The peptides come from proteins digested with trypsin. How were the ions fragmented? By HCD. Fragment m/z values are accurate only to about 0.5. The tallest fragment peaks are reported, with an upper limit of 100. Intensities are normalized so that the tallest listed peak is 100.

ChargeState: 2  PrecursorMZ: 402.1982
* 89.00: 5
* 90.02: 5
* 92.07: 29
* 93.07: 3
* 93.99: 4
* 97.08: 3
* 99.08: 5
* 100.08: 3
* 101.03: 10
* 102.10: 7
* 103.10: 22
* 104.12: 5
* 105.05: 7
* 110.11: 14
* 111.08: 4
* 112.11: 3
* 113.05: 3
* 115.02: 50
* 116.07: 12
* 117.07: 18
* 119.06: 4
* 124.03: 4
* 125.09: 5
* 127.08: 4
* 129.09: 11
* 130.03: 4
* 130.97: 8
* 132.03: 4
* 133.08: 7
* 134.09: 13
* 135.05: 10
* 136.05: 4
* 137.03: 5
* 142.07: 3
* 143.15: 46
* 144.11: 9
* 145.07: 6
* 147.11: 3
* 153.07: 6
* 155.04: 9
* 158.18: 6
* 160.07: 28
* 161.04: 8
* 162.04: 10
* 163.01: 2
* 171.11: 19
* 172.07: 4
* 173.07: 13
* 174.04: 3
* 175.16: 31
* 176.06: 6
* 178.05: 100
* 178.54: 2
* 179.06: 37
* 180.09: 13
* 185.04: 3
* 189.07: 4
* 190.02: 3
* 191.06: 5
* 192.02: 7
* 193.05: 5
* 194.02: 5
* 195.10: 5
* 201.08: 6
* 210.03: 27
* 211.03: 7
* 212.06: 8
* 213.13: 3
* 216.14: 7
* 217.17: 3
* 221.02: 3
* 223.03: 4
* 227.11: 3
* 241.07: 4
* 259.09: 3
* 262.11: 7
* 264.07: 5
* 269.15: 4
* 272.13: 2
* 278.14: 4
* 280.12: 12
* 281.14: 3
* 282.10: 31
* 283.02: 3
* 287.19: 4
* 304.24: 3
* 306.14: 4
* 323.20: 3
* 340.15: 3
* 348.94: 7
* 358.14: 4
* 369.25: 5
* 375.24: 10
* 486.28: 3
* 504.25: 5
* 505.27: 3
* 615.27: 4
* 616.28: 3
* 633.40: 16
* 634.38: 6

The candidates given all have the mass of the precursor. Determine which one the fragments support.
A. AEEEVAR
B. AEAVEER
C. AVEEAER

AVEEAER, labeled C. Ion types: b and y; matched: 2 for A, 4 for B and 6 for C.

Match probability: 0.98
Fragment assignments: a2 143.15 | y1 175.16 | b3-H2O 282.10 | b2 171.11 | y5 633.40 | y3 375.24 | y5 isotope 634.38 | y4 504.25 | y2 304.24